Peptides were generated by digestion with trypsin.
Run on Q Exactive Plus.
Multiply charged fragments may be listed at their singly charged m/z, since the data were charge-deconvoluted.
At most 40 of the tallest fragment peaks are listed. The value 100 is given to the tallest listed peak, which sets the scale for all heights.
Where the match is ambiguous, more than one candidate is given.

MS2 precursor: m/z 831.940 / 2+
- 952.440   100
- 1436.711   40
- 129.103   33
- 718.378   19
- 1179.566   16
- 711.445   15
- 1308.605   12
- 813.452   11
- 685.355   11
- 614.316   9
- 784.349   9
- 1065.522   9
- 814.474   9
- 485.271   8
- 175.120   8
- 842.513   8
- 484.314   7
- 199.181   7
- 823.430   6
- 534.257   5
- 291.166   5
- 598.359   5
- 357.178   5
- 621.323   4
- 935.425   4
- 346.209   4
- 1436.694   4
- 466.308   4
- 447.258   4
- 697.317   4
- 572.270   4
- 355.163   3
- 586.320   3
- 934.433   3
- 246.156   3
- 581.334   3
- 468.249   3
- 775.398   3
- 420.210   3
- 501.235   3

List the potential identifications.
LLKENLPASYNEGSK
Assignment confidence: high, 99%
Runners-up: none

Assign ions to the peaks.
129.103 = y1-H2O; 199.181 = a2; 291.166 = y3; 357.178 = internal ENL; 420.210 = y4; 466.308 = b4-H2O; 484.314 = b4; 485.271 = internal LKEN; 534.257 = y5; 581.334 = b5-NH3; 598.359 = b5; 697.317 = y6; 711.445 = b6; 775.398 = y14^2; 784.349 = y7; 823.430 = precursor-NH3^2; 934.433 = y9-H2O; 952.440 = y9; 1065.522 = y10; 1179.566 = y11; 1308.605 = y12; 1436.694 = y13

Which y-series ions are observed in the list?
y3, y4, y5, y6, y7, y9, y10, y11, y12, y13 and y14.

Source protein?
Aldehyde-alcohol dehydrogenase (TUM16652_51110, A0ABD0C225), residues 681 to 695 (shared; other genes: 8).

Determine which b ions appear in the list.
b4, b5 and b6.

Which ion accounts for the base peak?
Ion y9 is the peak at m/z 952.440: the last 9 residues (PASYNEGSK), charge 1+.